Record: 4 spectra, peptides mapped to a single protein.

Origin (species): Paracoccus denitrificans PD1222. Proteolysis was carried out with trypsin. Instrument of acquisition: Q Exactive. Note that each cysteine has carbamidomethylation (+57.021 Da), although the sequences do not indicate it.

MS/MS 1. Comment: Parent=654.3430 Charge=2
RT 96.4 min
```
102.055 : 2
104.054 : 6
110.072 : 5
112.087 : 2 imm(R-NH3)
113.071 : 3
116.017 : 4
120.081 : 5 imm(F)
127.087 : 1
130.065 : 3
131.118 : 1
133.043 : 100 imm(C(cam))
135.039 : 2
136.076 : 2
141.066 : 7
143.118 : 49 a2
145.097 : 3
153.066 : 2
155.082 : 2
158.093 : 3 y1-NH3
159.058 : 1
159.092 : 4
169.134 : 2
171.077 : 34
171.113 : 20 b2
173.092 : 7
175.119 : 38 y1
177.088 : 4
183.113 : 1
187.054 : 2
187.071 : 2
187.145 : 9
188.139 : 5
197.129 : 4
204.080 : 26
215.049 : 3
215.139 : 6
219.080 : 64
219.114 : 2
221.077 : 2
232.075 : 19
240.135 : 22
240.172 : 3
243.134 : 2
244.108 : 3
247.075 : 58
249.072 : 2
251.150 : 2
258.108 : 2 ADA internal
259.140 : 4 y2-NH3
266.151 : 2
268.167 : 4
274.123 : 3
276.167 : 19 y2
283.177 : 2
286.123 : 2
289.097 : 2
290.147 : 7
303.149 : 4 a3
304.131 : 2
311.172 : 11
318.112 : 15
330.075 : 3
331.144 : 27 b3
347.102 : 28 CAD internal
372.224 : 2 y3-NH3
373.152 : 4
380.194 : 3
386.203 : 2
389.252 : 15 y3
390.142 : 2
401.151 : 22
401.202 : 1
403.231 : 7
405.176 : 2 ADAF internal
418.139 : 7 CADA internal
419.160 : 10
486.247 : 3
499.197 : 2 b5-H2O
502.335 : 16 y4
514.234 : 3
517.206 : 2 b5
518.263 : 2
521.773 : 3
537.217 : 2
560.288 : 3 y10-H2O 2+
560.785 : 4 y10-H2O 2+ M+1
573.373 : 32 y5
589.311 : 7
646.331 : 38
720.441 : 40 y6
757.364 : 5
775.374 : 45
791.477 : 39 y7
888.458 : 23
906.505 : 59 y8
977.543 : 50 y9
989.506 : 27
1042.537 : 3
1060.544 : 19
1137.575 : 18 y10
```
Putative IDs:
1. GLCADAFALITR, secure, 99%
Further peaks fit a co-eluting peptide: DMATIEGWLDR/2 at m/z 653.81, with b2 at 247.08, y2 at 290.15, b3 at 318.11, y3 at 403.23, b4 at 419.16, y4 at 589.31, y5 at 646.33, y6 at 775.37, y7 at 888.46, y8 at 989.51, y9 at 1060.54

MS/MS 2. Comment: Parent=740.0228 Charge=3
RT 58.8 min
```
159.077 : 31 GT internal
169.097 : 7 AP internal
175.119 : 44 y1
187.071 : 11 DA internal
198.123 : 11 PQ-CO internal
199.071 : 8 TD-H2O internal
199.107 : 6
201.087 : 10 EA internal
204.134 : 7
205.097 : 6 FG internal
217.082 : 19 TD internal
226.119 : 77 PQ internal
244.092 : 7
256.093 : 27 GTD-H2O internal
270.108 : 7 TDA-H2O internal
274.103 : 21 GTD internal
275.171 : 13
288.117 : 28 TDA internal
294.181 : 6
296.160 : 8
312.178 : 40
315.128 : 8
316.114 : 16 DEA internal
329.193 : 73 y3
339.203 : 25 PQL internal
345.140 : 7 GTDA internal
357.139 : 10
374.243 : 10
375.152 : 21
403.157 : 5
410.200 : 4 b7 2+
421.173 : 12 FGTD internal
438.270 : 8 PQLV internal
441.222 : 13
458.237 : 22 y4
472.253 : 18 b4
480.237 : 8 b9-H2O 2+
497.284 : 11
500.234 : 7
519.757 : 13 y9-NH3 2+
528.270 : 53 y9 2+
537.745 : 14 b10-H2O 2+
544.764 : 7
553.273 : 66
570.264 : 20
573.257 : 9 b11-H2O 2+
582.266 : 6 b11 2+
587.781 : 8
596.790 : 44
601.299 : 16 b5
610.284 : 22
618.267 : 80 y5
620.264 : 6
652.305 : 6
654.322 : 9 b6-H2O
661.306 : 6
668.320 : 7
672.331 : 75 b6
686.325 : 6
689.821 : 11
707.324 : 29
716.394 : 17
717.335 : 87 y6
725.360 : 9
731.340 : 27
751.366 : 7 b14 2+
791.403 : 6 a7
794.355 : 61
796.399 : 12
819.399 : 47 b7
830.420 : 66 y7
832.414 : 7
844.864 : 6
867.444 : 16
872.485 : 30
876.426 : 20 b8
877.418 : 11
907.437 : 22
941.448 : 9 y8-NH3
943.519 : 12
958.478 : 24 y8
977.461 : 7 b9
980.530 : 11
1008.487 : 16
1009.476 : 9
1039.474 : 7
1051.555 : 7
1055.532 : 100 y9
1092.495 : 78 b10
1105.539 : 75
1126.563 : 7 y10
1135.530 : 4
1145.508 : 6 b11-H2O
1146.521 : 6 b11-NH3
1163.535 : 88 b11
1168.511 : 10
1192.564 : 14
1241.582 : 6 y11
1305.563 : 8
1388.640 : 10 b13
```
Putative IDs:
1. RVTDEAFGTDAPQLVCEPGR, secure, 99%

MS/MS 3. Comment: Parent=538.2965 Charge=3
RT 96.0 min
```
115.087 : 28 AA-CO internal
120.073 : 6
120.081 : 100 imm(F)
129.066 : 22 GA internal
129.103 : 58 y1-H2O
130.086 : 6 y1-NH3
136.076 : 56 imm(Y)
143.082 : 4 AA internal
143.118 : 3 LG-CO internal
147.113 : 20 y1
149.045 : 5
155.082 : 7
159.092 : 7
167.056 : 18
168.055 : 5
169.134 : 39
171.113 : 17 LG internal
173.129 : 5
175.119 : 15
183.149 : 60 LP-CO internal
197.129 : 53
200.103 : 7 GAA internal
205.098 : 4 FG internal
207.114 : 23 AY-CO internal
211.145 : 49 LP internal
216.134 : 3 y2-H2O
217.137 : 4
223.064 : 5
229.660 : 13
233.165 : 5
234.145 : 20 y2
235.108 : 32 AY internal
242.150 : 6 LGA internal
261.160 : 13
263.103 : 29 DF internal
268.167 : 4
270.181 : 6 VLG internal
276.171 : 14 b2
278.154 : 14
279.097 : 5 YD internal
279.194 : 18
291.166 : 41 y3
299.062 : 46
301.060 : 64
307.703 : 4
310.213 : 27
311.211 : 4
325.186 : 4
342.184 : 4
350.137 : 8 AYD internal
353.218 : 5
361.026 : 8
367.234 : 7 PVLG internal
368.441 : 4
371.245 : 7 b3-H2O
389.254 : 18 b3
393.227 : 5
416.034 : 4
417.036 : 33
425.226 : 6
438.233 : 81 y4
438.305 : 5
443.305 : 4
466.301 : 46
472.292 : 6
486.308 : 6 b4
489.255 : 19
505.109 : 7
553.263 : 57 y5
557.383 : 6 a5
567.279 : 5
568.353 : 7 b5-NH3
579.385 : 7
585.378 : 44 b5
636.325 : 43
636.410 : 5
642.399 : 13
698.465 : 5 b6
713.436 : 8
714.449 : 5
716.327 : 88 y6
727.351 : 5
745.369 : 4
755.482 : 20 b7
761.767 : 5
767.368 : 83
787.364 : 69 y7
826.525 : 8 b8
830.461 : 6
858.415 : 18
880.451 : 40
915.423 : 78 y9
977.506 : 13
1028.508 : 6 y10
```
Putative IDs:
1. FKLPVLGAAYDFGSK, secure, 99%
Further peaks fit a co-eluting peptide: VPIMGWFAR/2 at m/z 538.79, with y1 at 175.12, b2 at 197.13, b3 at 310.21, y3 at 393.23, y5 at 636.33, y6 at 767.37, y7 at 880.45, y8 at 977.51

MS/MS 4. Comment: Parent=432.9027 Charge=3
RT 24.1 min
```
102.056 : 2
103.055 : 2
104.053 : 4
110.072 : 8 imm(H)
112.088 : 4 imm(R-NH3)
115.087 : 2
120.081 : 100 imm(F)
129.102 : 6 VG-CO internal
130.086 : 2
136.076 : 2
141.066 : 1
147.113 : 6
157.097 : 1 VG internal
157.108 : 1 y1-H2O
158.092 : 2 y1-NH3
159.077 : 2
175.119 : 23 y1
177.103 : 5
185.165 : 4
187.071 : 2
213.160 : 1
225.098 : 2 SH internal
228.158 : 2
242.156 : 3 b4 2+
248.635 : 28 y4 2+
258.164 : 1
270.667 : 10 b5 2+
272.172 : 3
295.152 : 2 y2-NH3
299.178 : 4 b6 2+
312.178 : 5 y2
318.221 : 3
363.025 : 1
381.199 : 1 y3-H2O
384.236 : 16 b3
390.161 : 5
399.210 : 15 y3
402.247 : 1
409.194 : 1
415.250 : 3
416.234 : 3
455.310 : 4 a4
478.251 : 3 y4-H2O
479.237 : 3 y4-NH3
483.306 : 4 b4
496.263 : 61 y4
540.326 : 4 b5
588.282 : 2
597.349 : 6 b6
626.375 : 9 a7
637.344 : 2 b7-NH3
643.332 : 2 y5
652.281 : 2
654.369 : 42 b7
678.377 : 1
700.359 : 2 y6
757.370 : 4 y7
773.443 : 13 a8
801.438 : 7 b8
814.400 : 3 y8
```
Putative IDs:
1. RLNVGGGFPSHR, secure, 99%

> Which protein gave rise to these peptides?
ornithine decarboxylase (Pden_2321, A1B4G8).

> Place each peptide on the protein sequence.
FKLPVLGAAYDFGSK (147-161), RLNVGGGFPSHR (219-230), RVTDEAFGTDAPQLVCEPGR (247-266), GLCADAFALITR (267-278).

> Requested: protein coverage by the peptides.
15%, that is 59 of 387 residues.